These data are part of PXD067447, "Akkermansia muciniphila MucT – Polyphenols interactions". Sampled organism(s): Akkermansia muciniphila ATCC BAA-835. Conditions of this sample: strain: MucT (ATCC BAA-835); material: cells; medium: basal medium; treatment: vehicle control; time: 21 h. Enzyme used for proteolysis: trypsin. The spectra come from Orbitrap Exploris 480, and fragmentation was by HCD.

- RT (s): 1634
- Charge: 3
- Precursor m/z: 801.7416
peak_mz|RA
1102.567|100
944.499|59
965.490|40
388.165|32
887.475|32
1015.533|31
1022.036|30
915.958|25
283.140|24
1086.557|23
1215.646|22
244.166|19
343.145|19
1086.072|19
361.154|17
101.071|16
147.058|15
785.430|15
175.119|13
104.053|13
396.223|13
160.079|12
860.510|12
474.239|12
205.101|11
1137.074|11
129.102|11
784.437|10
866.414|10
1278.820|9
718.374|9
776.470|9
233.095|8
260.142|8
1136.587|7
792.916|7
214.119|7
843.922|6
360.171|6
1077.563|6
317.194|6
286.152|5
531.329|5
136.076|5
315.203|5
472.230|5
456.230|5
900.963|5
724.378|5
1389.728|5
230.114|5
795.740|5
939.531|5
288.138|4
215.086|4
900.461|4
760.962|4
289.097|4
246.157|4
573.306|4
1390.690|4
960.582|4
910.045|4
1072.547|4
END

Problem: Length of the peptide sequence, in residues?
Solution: 21 amino acid residues.

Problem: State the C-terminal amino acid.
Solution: Lysine, written K.

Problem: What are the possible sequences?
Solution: MTQLVVERMDSSSYGYKLAPK
Assignment confidence: 0.99

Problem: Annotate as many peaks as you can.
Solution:
  101.071 imm(Q)
  104.053 imm(M)
  129.102 y1-H2O
  136.076 imm(Y)
  205.101 a2
  215.086 b2-H2O
  233.095 b2
  244.166 y2
  315.203 y3
  343.145 b3-H2O
  361.154 b3
  456.230 b4-H2O
  474.239 b4
  573.306 b5
  724.378 y19^3+
  776.470 y7
  795.740 p-H2O^3+
  915.958 y16^2+
  939.531 y8
  965.490 y17^2+
  1022.036 y18^2+
  1086.072 y19^2+
  1136.587 y20^2+